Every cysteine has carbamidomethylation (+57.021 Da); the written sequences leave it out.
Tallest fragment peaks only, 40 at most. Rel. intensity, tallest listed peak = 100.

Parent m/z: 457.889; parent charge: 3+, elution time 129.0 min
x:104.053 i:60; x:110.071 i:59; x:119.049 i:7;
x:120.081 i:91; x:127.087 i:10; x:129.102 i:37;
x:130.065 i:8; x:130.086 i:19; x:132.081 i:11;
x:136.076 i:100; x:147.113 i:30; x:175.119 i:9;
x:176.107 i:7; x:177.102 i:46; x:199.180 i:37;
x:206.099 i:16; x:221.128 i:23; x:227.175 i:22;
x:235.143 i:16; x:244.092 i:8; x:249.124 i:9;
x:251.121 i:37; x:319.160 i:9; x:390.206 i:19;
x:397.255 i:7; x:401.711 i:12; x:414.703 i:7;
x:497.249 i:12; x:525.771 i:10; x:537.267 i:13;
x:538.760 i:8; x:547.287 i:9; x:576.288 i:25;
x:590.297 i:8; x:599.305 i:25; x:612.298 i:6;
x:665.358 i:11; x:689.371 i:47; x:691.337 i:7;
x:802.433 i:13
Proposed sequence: (carb)-MFTFHKFAGDK
Match confidence: 99%
Close rivals: n/a
Formula: C64H90N16O16S; Calculated mass: 1370.6441 Da; Taxon: Homo sapiens; Residues the ladder does not order: T3-F4, F7-A8, G9-D10
Assignments:
x:104.053 i:60 ann:M immonium; x:110.071 i:59 ann:H immonium; x:119.049 i:7 ann:?;
x:120.081 i:91 ann:F immonium; x:127.087 i:10 ann:?; x:129.102 i:37 ann:y1-H2O;
x:130.065 i:8 ann:?; x:130.086 i:19 ann:y1-NH3; x:132.081 i:11 ann:?;
x:136.076 i:100 ann:?; x:147.113 i:30 ann:y1; x:175.119 i:9 ann:?;
x:176.107 i:7 ann:?; x:177.102 i:46 ann:?; x:199.180 i:37 ann:?;
x:206.099 i:16 ann:?; x:221.128 i:23 ann:?; x:227.175 i:22 ann:?;
x:235.143 i:16 ann:?; x:244.092 i:8 ann:int AGD; x:249.124 i:9 ann:?;
x:251.121 i:37 ann:?; x:319.160 i:9 ann:y3; x:390.206 i:19 ann:?;
x:397.255 i:7 ann:?; x:401.711 i:12 ann:y7 2+; x:414.703 i:7 ann:?;
x:497.249 i:12 ann:?; x:525.771 i:10 ann:y9 2+; x:537.267 i:13 ann:y5;
x:538.760 i:8 ann:?; x:547.287 i:9 ann:?; x:576.288 i:25 ann:?;
x:590.297 i:8 ann:y10-H2O 2+; x:599.305 i:25 ann:y10 2+; x:612.298 i:6 ann:?;
x:665.358 i:11 ann:y6; x:689.371 i:47 ann:?; x:691.337 i:7 ann:?;
x:802.433 i:13 ann:?

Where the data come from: The specimen is from Homo sapiens. The sample: strain: LoVo. Note that fragmentation was by HCD.